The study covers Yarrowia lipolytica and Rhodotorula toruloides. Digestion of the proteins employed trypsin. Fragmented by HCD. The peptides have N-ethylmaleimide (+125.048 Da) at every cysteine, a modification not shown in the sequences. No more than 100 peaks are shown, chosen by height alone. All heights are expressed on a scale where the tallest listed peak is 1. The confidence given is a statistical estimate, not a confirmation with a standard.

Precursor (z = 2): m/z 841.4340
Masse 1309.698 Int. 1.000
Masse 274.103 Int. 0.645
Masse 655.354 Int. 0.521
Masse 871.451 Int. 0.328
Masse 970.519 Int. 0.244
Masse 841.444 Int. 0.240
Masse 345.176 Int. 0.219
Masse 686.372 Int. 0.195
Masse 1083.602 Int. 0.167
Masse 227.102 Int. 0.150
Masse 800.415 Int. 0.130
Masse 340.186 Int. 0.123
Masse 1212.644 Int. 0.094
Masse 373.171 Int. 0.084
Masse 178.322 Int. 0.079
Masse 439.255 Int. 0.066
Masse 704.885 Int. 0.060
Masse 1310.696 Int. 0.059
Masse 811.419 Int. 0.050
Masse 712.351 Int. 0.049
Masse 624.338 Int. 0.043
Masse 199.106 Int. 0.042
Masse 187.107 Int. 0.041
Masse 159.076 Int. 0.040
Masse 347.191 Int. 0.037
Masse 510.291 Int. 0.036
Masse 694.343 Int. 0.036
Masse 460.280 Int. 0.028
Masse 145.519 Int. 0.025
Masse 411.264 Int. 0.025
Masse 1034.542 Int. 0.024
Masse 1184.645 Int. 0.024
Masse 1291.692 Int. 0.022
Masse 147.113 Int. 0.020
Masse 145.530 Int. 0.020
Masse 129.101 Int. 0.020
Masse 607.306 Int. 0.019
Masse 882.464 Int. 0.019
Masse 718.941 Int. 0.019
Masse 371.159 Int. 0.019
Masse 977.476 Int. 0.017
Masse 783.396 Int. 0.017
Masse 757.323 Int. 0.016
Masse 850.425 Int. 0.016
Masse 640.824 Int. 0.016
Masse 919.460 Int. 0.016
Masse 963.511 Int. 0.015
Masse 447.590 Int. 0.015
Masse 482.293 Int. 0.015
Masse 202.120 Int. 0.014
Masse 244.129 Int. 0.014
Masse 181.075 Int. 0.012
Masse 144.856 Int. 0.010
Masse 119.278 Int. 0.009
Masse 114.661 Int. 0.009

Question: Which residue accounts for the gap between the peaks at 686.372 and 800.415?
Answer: The match is asparagine (N): gap 114.043, residue mass 114.043.

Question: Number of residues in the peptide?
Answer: The peptide has 16 residues.

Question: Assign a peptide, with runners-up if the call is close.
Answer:
- TGDVPELVANPELAEK | 99%

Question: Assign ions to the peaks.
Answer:
- y1-H2O, 129.101
- y1, 147.113
- b2, 159.076
- PE-CO internal, 199.106
- PE internal, 227.102
- b3, 274.103
- PEL internal, 340.186
- a4, 345.176
- y3, 347.191
- b4, 373.171
- VPEL internal, 439.255
- y4, 460.280
- PELVA internal, 510.291
- PELVAN internal, 624.338
- y12(2+), 655.354
- y6, 686.372
- b7-H2O, 694.343
- y13(2+), 704.885
- b7, 712.351
- y7, 800.415
- b8, 811.419
- y8, 871.451
- y9, 970.519
- y10, 1083.602
- y11, 1212.644
- y12-H2O, 1291.692
- y12, 1309.698
- y12 iso1, 1310.696

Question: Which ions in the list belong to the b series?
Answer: b2, b3, b4, b7 and b8.

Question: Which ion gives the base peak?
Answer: That peak, m/z 1309.698, is y12: the last 12 residues (PELVANPELAEK), charge 1+.

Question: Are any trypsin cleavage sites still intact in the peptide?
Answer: None present.

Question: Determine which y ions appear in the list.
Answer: y1, y3, y4, y6, y7, y8, y9, y10, y11, y12 and y13.